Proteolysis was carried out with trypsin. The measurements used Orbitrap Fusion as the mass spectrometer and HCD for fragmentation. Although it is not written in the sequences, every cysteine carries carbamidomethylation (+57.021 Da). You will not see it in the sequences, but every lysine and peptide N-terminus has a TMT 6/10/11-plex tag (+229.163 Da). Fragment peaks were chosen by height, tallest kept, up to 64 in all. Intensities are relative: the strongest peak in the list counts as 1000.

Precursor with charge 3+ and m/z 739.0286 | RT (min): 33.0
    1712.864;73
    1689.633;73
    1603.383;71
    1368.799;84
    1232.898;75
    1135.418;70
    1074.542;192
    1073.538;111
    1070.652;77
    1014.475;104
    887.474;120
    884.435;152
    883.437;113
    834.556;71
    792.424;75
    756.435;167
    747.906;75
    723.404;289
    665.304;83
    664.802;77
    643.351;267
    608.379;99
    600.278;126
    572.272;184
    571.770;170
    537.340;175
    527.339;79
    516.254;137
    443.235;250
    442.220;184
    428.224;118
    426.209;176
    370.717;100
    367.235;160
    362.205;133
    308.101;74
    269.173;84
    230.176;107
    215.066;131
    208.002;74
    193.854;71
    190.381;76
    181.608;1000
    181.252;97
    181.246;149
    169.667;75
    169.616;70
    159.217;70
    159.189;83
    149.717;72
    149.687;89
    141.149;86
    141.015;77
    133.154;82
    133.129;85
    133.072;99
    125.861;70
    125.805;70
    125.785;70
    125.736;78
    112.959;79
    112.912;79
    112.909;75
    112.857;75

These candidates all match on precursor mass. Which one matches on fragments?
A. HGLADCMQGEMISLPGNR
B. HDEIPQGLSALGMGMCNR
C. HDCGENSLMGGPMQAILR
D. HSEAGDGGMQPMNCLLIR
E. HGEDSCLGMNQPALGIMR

HGLADCMQGEMISLPGNR (A).

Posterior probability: 0.99
Identified fragments: y4 = 443.235, y6 = 643.351, y7 = 756.435, y8 = 887.474, y10 = 1073.538, b1 = 367.235, b3 = 537.340, b3²⁺ = 269.173, b4 = 608.379, b5 = 723.404, b5²⁺ = 362.205, b6 = 883.437, b6²⁺ = 442.220, b7 = 1014.475, b8²⁺ = 571.770, b9²⁺ = 600.278, b10²⁺ = 664.802, y4-NH3 = 426.209, b8²⁺ M+1 = 572.272, b10²⁺ M+1 = 665.304